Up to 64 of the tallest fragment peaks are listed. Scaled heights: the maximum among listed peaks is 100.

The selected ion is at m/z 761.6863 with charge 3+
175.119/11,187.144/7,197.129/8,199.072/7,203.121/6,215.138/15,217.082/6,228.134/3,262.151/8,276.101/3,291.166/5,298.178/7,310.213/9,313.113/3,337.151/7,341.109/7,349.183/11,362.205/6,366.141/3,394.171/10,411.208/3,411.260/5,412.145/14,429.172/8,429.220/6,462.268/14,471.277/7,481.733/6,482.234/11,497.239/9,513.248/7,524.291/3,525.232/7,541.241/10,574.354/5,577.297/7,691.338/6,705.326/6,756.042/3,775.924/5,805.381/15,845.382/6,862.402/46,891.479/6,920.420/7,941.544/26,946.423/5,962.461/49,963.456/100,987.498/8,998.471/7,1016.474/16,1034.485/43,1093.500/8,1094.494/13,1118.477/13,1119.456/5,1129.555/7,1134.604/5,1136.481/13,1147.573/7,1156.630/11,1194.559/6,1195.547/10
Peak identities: 175.12 y1 +R, 262.15 y2 +S, 349.18 y3 +S, 462.27 y4 +L, 577.30 y5 +D, 691.34 y6 +N, 805.38 y7 +N, 862.40 y8 +G, 963.46 y9 +T, 482.23 y9 2+, 1034.49 y10 +A, 1147.57 y11 +I, 429.17 b5, 705.33 b7 +IY, 920.42 b10 +SGA, 1136.48 b12 +SE, 845.38 y8-NH3, 946.42 y9-NH3, 1016.47 y10-H2O, 1129.56 y11-H2O, 341.11 b4-NH3, 412.15 b5-NH3, 525.23 b6-NH3, 1118.48 b12-H2O, 1119.46 b12-NH3, 199.07 internal SE-H2O, 217.08 internal SE
ID: N(deam)GANAIYSGASEIATGNNDLSSR, 0.55; NGAN(deam)AIYSGASEIATGNNDLSSR, 0.30
Protein: Methyl-accepting chemotaxis protein I (tsr, P02942); Protein positions: 272-294; Taxon: Escherichia coli

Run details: Sample organism: Escherichia coli. Protease used: trypsin. Instrument and fragmentation method: Q Exactive Plus, HCD.